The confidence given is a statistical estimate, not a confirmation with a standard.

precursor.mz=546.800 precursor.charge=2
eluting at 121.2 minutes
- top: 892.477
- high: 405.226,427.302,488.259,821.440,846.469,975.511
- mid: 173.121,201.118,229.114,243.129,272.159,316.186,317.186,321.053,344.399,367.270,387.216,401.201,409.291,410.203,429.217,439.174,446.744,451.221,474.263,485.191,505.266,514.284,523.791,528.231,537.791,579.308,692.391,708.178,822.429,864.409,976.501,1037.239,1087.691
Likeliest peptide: SLAELKGFEV
Probability correct: 99%
Next best: nothing close
Chemical formula: C50H81N11O16 | Explained intensity: 57% | Cleavages seen: 7 of 9 | Protein match: DNA polymerase epsilon catalytic subunit A (POLE, Q07864) | Position in protein: 964-973 | Neutral mass: 1091.585 Da
Fragment assignments: y2-H2O = 229.114 | b3 = 272.159 | b4 = 401.201 | y8^2 = 446.744 | y4 = 451.221 | b9^2 = 488.259 | b5 = 514.284 | precursor-H2O^2 = 537.791 | y5 = 579.308 | y6 = 692.391 | y7 = 821.440 | b8 = 846.469 | y8 = 892.477 | b9 = 975.511

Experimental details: The sample was obtained from Homo sapiens. Cell lysis, HLA class I capture with W6/32 or HLA-DR capture with L243 on Protein A Sepharose, acetic acid elution, MWCO filtration, C18 StageTip desalting; nanoLC-MS/MS on in-house C18 columns, Orbitrap Elite (patients) or Fusion Lumos (cell lines). The sample: material: peripheral blood mononuclear cells; clinical group: acute myeloid leukemia; extract: HLA-bound peptides (immunoprecipitation). These peptides were analyzed without prior protease digestion. For these spectra the fragmentation method was CID.